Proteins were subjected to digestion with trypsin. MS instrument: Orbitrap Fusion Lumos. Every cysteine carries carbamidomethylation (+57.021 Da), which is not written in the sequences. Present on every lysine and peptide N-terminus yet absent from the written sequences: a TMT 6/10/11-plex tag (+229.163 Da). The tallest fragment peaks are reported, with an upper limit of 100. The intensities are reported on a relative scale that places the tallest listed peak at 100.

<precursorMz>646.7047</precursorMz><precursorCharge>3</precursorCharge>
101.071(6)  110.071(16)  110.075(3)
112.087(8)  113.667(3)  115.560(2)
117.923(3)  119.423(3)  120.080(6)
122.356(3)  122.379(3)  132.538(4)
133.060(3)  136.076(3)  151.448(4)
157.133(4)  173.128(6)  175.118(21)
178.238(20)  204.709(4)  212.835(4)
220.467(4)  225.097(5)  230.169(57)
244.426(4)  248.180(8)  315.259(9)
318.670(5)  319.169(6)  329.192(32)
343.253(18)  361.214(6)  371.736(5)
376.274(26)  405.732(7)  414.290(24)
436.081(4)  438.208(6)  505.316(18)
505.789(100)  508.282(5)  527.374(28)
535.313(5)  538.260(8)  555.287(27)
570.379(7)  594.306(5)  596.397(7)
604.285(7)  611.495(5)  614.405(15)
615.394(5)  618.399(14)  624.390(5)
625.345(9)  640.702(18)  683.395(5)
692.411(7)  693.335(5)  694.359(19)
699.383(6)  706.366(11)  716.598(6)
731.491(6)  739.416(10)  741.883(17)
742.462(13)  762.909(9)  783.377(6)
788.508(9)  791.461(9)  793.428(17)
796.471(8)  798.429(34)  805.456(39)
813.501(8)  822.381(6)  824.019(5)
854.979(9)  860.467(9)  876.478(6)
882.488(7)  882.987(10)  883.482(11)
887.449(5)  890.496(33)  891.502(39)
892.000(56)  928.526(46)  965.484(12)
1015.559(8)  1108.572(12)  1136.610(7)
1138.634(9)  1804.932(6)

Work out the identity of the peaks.
175.118 = y1+, 329.192 = y3+, 555.287 = y5+, 405.732 = y7++, 505.789 = y9++, 706.366 = y13++, 762.909 = y14++, 798.429 = y15++, 343.253 = b1+, 414.290 = b2+, 527.374 = b3+, 614.405 = b4+, 742.462 = b5+, 813.501 = b6+, 928.526 = b7+, 1015.559 = b8+, 692.411 = b11++, 805.456 = b13++, 882.488 = b15++, 538.260 = y5-NH3+, 694.359 = y6-NH3+, 793.428 = y7-NH3+, 1108.572 = y10-NH3+, 596.397 = b4-H2O+, 796.471 = b6-NH3+, 315.259 = a1+, 640.702 = parent-H2O+++, 101.071 = imm(Q), 112.087 = imm(R-NH3), 230.169 = intact tag, 882.987 = b15++ isotope, 883.482 = b15++ 2nd isotope

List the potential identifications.
LALSQADSLVRPEGPR
Reliability: 0.99
Runners-up: none in contention

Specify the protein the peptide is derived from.
Translocase of inner mitochondrial membrane 29 (TIMM29, A0ABI8AM58), residues 245 to 260.